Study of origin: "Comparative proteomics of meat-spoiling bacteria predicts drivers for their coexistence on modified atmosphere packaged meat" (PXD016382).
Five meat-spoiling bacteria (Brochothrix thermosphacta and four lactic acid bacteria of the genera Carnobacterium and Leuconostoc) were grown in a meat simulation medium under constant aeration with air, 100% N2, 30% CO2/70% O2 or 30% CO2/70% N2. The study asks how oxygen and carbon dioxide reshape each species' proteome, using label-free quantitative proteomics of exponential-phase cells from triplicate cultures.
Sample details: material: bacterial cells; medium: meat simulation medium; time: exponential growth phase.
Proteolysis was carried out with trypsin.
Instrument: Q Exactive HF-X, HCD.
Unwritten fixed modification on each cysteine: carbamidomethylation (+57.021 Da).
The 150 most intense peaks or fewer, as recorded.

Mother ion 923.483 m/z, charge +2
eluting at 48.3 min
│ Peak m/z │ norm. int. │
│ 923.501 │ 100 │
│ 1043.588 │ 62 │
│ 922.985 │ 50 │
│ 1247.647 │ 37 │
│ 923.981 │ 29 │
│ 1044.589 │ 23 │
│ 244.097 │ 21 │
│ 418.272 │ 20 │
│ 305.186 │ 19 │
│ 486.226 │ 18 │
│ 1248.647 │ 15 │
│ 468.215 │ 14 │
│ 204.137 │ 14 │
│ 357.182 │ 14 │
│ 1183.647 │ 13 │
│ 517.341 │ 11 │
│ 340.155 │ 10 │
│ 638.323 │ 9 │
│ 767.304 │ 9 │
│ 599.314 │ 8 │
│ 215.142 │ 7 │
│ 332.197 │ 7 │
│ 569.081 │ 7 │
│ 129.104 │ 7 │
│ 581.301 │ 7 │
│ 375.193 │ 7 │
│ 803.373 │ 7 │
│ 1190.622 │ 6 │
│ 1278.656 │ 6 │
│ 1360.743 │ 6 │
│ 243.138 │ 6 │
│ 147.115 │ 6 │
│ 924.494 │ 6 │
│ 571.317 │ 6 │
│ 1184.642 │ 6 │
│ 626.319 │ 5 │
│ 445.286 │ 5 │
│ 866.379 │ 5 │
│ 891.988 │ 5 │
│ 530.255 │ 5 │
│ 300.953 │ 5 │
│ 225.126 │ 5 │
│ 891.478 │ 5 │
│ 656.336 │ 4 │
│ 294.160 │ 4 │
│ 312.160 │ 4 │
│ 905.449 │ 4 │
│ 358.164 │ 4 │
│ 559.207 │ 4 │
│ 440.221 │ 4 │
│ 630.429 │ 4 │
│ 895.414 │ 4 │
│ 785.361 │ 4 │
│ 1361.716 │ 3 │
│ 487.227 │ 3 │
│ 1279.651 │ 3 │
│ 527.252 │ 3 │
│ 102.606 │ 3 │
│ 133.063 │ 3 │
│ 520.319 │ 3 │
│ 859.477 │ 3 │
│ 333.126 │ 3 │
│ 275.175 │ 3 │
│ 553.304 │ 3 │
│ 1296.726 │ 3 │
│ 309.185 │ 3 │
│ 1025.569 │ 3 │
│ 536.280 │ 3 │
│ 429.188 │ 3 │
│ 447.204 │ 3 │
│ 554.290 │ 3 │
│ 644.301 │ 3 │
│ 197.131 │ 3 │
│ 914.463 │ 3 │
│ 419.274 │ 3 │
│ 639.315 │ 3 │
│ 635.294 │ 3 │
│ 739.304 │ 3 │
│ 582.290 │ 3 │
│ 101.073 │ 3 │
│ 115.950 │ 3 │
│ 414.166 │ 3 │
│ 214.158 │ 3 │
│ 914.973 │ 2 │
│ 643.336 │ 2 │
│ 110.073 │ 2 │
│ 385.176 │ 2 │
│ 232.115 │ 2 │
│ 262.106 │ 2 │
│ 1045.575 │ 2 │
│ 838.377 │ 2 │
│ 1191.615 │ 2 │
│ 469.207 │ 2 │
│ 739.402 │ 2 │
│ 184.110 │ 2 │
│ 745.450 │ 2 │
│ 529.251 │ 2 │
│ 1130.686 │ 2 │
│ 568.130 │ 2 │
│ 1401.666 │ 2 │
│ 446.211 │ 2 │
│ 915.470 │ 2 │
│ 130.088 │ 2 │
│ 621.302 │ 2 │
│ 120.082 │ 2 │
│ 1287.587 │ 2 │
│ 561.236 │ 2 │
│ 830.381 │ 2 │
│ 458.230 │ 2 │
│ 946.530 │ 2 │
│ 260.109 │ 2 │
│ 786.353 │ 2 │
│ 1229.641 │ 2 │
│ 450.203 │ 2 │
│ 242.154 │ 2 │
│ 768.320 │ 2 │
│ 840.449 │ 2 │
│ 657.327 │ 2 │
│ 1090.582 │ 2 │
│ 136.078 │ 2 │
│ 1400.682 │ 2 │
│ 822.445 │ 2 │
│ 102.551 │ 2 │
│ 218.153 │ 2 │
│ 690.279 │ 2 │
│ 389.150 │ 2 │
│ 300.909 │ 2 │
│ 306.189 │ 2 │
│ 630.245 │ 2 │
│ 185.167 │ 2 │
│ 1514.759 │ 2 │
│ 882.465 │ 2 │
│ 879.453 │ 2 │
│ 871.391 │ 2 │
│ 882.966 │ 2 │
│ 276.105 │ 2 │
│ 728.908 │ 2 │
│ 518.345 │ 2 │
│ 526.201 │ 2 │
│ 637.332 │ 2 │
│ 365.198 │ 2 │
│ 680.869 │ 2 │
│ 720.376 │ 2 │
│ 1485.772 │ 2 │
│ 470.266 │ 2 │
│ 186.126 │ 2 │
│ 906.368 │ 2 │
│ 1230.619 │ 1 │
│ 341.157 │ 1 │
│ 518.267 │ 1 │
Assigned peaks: y1 +K (147.115) | y2 +G (204.137) | y3 +T (305.186) | y4 +L (418.272) | y5 +V (517.341) | y6 +I (630.429) | y7 +D (745.450) | y9 +SN (946.530) | y10 +P (1043.588) | y11 +M[Oxidation] (1190.622) | y12 +G (1247.647) | y13 +I (1360.743) | y13^2 (680.869) | b2 +EL (243.138) | b3 +D (358.164) | b4 +Q (486.226) | b5 +I (599.314) | b6 +G (656.336) | b7 +M[Oxidation] (803.373) | y1-H2O (129.104) | y1-NH3 (130.088) | y2-H2O (186.126) | y10-H2O (1025.569) | y12-CH4SO (1183.647) | y12-H2O (1229.641) | y12-NH3 (1230.619) | y13-CH4SO (1296.726) | b2-H2O (225.126) | b3-H2O (340.155) | b4-H2O (468.215) | b5-H2O (581.301) | b5-NH3 (582.290) | b6-H2O (638.323) | b6-NH3 (639.315) | b7-H2O (785.361) | b7-NH3 (786.353) | a2 (215.142) | a4 (458.230) | a5 (571.317) | parent-CH4SO^2 (891.478) | int(QI-CO) (214.158) | int(QI) (242.154) | int(DQ) (244.097) | int(LDQ) (357.182) | int(PSND) (414.166) | int(QIGM[Oxidation]) (446.211) | int(LDQI) (470.266) | int(PSNDI) (527.252) | int(PSNDIV) (626.319) | imm. Q (101.073) | y3 M+1 (306.189) | b3-H2O M+1 (341.157) | y4 M+1 (419.274) | b4 M+1 (487.227) | y5 M+1 (518.345) | y10 M+1 (1044.589) | y12-CH4SO M+1 (1184.642) | y12 M+1 (1248.647)
Interpretation: ELDQIGM[Oxidation]PSNDIVLTGK (99%)
Mods: oxidation on M7 | Theoretical neutral mass: 1844.9190 Da | Explained intensity: 52% | Backbone bonds with an ion: 14 of 16 | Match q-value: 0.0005 | Residues the ladder does not order: E1-L2, S9-N10